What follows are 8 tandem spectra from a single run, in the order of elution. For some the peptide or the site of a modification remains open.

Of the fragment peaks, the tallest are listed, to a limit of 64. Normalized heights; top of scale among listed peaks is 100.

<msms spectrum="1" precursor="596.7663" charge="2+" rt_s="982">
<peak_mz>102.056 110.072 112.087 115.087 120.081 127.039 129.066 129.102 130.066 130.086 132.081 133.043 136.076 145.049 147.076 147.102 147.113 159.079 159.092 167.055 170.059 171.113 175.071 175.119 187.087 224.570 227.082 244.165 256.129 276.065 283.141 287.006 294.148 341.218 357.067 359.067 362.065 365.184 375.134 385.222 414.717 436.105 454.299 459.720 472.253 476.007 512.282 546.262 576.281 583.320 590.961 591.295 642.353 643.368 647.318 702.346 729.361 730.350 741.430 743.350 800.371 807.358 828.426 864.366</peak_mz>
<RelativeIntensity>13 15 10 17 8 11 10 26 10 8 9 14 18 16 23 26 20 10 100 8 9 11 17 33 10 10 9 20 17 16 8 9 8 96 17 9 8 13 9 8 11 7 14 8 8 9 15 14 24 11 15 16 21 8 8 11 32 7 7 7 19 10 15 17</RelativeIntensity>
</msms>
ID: AAWGC[+57.0215]APNAM[+15.9949]K - good, 95%
Matched intensity: 31%; Residues whose order the peaks leave open: A1-W3, G4-C5, P7-N8
Annotated peaks: 115.087 (a2); 129.102 (y1-H2O); 130.086 (y1-NH3); 133.043 (Imm-C(cam)); 147.113 (y1); 159.092 (Imm-W); 283.141 (internal APN); 294.148 (y2); 365.184 (y3); 512.282 (y5-CH4SO); 576.281 (y5); 583.320 (y6-CH4SO); 647.318 (y6); 743.350 (y7-CH4SO); 800.371 (y8-CH4SO); 864.366 (y8)

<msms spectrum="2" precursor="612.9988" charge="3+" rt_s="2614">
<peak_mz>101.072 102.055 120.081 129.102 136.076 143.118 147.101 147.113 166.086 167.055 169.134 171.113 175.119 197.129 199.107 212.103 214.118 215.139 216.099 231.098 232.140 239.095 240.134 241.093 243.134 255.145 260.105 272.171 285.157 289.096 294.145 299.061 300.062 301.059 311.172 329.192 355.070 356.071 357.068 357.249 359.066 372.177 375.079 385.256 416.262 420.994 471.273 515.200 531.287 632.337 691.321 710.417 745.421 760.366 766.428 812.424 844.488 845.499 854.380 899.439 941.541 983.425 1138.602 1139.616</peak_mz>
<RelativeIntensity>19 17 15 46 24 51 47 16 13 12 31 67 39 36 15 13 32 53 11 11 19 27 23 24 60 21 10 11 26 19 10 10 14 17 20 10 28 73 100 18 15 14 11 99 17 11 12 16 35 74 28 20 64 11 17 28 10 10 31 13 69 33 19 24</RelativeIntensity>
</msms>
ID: PTELEKPTETPQQPLK isolated at M+1 - tentative, 50%
Annotated peaks: 101.072 (Imm-Q); 102.055 (Imm-E); 129.102 (y1-H2O); 147.113 (y1); 171.113 (a2); 199.107 (b2); 357.249 (y3); 710.417 (y6); 1138.602 (y10)

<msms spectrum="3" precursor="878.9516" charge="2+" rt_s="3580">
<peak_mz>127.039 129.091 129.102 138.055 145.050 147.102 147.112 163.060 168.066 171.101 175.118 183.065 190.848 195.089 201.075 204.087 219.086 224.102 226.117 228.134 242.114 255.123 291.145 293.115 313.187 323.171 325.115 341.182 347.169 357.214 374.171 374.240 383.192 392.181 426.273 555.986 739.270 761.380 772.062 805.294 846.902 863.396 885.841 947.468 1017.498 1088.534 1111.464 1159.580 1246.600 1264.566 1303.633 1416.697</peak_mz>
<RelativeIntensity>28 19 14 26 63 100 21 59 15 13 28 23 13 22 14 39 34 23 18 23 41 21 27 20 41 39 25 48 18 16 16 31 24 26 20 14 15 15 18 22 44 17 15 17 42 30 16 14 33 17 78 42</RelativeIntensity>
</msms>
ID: PGSVLGSAAANAAGSGGVSAR - good, 90%
Matched intensity: 34%; Residues whose order the peaks leave open: P1-S3, A10-A12, A13-A20
Annotated peaks: 175.118 (y1); 224.102 (b3-H2O); 242.114 (b3); 313.187 (a4); 323.171 (b4-H2O); 341.182 (b4); 357.214 (internal GSVL); 761.380 (y9); 1017.498 (y12); 1088.534 (y13); 1159.580 (y14); 1246.600 (y15); 1303.633 (y16); 1416.697 (y17)

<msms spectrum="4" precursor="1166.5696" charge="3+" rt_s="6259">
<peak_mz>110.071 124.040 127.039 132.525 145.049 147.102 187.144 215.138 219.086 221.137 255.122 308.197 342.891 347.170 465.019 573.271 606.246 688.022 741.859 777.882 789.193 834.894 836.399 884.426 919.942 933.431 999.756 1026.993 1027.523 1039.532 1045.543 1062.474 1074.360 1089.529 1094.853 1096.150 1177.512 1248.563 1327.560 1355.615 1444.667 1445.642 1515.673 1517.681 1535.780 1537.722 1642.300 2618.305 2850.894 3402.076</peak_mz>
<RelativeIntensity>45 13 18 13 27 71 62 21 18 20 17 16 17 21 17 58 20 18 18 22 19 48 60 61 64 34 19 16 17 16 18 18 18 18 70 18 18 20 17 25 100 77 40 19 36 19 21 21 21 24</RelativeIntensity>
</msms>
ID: TLPPLAGHPFGAQSGQHADVAPVAEDSSEGAQAAGR isolated at M+1 - tentative, 60%
Annotated peaks: 110.071 (Imm-H); 187.144 (a2); 215.138 (b2); 308.197 (internal LPP); 933.431 (y10); 1094.853 (y34 3+); 1177.512 (y12); 1248.563 (y13); 1355.615 (y28 2+); 1444.667 (y15); 1515.673 (y16)

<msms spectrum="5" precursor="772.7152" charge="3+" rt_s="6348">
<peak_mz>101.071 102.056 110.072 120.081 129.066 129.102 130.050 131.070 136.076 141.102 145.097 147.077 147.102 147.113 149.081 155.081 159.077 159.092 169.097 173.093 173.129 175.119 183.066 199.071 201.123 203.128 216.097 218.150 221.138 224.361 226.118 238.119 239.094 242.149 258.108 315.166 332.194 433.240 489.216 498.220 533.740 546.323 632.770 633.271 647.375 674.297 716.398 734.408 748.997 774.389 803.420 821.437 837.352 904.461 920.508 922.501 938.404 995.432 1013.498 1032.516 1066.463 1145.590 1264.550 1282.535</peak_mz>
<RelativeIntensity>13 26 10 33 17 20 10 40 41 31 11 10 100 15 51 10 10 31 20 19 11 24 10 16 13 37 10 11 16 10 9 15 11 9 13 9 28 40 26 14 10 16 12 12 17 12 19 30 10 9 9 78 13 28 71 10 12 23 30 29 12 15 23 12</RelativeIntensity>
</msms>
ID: ATEKEDYTGAESIVSSTLTNAK isolated at M+1 - firm, 99%
Matched intensity: 53%; Residues whose order the peaks leave open: A1-T2, E3-D6, E11-S12
Annotated peaks: 101.071 (internal GA-CO); 102.056 (Imm-E); 129.066 (internal GA); 129.102 (y1-H2O); 136.076 (Imm-Y); 145.097 (a2); 147.113 (y1); 155.081 (b2-H2O); 159.077 (internal TG); 173.093 (b2); 201.123 (y2-NH3); 216.097 (internal TN); 218.150 (y2); 258.108 (internal GAE); 315.166 (y3-NH3); 332.194 (y3); 433.240 (y4); 489.216 (b9-H2O 2+); 498.220 (b9 2+); 533.740 (b10 2+); 546.323 (y5); 632.770 (b12-H2O 2+); 633.271 (b12-NH3 2+); 647.375 (y6); 674.297 (b6); 716.398 (y7-H2O); 734.408 (y7); 803.420 (y8-H2O); 821.437 (y8); 837.352 (b7); 920.508 (y9); 938.404 (b8); 995.432 (b9); 1066.463 (b10); 1264.550 (b12-H2O); 1282.535 (b12)

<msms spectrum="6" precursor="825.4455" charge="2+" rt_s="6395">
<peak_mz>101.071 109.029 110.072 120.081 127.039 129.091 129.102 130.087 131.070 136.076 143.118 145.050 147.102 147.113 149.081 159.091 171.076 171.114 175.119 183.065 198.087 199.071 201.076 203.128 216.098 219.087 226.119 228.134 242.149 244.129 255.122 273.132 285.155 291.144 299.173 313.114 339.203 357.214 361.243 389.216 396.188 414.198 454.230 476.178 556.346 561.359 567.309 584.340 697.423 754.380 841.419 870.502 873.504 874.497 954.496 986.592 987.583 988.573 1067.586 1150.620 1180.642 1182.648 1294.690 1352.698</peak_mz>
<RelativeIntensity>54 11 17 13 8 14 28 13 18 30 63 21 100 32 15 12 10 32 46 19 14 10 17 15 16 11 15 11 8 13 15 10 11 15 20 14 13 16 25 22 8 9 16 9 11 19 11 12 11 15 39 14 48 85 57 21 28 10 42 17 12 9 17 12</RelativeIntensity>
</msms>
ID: GIQSNYLPTN[+0.9840]TVTLK - tentative, 50%; or GIQSN[+0.9840]YLPTNTVTLK - speculative, 35%
Too few site-determining ions to place the modification firmly.
Annotated peaks, taking the likeliest candidate: 101.071 (Imm-Q); 129.102 (y1-H2O); 130.087 (y1-NH3); 136.076 (Imm-Y); 143.118 (a2); 147.113 (y1); 171.114 (b2); 299.173 (b3); 361.243 (y3); 389.216 (y7 2+); 561.359 (y5); 567.309 (y10-NH3 2+); 874.497 (y8); 987.583 (y9); 1150.620 (y10)

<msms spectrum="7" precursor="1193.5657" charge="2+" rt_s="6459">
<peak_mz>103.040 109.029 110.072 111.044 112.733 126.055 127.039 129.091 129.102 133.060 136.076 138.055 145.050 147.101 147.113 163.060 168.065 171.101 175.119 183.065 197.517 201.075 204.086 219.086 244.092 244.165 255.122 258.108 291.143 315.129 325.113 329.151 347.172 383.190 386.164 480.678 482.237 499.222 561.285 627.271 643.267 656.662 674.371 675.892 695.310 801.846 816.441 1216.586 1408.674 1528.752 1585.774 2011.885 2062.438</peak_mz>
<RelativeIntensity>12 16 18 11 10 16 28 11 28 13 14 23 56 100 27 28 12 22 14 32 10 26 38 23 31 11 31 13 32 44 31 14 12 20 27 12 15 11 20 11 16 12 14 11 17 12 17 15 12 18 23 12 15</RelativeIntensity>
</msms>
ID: DQAAADAGTGPGSAAEQ[+0.9840]AAALGELDK - tentative, 50%; or DQAAADAGTGPGSAAEQAAALGELDK isolated at M+1 - tentative, 40%
A deamidated peptide is hard to tell from a heavier isotope of the unmodified one.
Annotated peaks, taking the likeliest candidate: 129.102 (y1-H2O); 147.113 (y1); 244.092 (b2); 258.108 (internal AAD); 315.129 (b3); 386.164 (b4); 561.285 (y5); 643.267 (b7); 674.371 (y6); 816.441 (y8); 1216.586 (y12); 1528.752 (y16); 1585.774 (y17); 2011.885 (b23)

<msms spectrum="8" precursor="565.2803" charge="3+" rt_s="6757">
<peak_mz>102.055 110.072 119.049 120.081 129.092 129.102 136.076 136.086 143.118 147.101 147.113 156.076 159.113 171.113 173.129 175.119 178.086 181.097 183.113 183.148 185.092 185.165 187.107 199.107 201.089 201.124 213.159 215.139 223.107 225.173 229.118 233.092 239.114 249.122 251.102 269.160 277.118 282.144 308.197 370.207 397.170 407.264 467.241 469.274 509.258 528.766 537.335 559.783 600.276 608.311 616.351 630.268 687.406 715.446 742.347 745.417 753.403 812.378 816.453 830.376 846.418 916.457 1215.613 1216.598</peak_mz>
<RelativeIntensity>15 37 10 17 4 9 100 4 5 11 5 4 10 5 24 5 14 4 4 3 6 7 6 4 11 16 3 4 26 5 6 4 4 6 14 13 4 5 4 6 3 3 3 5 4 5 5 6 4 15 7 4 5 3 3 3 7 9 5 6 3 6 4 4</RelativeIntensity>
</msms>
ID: YSIDPTTYHFVTHL - firm, 99%
Matched intensity: 60%; Residues whose order the peaks leave open: Y1-S2, I3-D4, H13-L14
Annotated peaks: 110.072 (Imm-H); 120.081 (Imm-F); 136.076 (Imm-Y); 171.113 (internal PT-CO); 173.129 (internal SI-CO); 181.097 (internal PT-H2O); 183.113 (internal SI-H2O); 199.107 (internal PT); 201.124 (internal SI); 223.107 (a2); 229.118 (internal ID); 233.092 (b2-H2O); 239.114 (internal TH); 251.102 (b2); 269.160 (y2); 370.207 (y3); 469.274 (y4); 509.258 (y8 2+); 559.783 (y9 2+); 600.276 (internal PTTYH); 608.311 (y10 2+); 616.351 (y5); 753.403 (y6); 916.457 (y7); 1215.613 (y10)

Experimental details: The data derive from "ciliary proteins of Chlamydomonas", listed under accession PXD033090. The sample was obtained from Chlamydomonas reinhardtii. Experimental condition: strain: 21gr (CC-1690, mt+); genotype: wild type; material: cilia. The peptides come from proteins digested with trypsin. Data were collected with HCD fragmentation on Q Exactive HF.